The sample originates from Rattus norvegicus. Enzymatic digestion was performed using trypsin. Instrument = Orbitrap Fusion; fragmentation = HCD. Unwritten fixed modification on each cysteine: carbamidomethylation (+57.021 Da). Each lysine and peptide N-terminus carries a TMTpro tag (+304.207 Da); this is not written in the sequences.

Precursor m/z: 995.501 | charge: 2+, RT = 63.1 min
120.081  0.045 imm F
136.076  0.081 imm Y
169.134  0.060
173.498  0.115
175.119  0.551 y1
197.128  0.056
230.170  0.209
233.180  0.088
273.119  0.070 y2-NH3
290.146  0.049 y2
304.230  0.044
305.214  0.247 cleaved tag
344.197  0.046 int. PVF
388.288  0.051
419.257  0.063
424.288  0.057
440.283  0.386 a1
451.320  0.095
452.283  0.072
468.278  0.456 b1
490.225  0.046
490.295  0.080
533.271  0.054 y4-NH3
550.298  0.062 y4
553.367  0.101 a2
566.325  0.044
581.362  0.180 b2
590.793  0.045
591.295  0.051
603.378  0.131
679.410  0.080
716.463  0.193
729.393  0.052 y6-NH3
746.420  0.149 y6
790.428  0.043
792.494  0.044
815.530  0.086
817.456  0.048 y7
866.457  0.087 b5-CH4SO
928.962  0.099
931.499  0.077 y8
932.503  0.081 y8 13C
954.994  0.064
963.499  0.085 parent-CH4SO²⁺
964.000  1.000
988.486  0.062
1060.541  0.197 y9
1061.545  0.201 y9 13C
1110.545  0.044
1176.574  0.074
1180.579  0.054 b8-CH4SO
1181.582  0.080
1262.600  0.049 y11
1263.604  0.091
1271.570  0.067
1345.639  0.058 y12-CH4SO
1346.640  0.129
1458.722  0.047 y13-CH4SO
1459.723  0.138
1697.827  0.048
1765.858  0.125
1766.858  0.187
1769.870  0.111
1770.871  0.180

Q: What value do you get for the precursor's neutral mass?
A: By the relation M = (m/z − 1.00728) × 2, M is 1988.987 Da.

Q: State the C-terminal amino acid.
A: It is arginine (R).

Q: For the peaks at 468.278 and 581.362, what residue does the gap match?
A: Gap 113.084: leucine or isoleucine (L/I), residue mass 113.084.

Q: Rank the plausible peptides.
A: YLM(ox)SDENAPVFLDR (99%)